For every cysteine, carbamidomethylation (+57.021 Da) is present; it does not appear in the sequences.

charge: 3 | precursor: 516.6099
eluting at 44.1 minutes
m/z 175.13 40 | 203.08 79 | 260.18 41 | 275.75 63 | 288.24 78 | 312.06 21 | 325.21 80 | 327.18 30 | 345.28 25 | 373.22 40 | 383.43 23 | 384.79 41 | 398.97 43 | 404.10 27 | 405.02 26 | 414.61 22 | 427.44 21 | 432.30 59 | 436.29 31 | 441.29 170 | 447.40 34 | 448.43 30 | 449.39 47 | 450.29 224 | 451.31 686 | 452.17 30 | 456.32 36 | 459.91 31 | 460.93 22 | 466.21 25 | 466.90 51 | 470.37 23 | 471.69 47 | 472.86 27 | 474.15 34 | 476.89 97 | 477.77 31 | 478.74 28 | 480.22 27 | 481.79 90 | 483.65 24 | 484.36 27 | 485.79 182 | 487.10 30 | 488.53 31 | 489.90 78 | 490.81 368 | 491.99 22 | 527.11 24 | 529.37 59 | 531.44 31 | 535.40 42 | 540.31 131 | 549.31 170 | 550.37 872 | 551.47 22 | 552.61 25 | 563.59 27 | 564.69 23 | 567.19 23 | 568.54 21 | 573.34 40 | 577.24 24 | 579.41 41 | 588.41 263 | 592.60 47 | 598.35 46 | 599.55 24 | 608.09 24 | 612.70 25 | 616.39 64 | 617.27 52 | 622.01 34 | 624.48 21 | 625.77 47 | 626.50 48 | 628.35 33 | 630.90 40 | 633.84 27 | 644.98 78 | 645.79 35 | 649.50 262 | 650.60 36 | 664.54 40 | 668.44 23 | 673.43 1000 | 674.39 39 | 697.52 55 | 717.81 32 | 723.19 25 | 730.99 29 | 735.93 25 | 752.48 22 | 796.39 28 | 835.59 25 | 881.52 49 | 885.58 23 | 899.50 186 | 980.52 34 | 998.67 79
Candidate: SDGLRSPGEVVYLR - near certain
Mods: none
Molecular formula: C67H110N20O22
Monoisotopic mass: 1546.8104 Da
Precursor mass error: -1.6 ppm
Precursor neutral mass: 1546.808 Da
Order not shown by the fragments: S1-D2, G8-E9, L13-R14
Assignments:
| m/z | ion |
|---|---|
| 673.43 | y12++ |
| 550.37 | y4 |
| 451.31 | y3 |
| 490.81 | b10-H2O++ |
| 588.41 | y10++ or a6 |
| 649.50 | y5 |
| 450.29 | b9++ |
| 899.50 | b9 |
| 549.31 | b11++ |
| 441.29 | b9-H2O++ |
| 540.31 | b11-H2O++ |
| 481.79 | y13-H2O+++ |
| 325.21 | y5++ |
| 203.08 | b2 |
| 288.24 | y2 |
| 616.39 | b6 |
| 529.37 | b5 |
| 260.18 | b3 |
| 373.22 | b4 |
| 650.60 | y5 isotope |
| 452.17 | y3 isotope |
| 835.59 | y7 |
| 551.47 | y4 isotope |

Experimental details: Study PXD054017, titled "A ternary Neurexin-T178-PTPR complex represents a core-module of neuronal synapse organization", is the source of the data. Species listed for the study: Mus musculus and Rattus norvegicus. Experimental condition: material: brain membrane fraction; genotype: NRX3 knockout; treatment: affinity purification with anti-NRX3; method: Orbitrap Elite, CID top10. Cleaved with trypsin. The spectra were recorded with CID fragmentation. Fragment masses are of low resolution, good to about 0.5 m/z.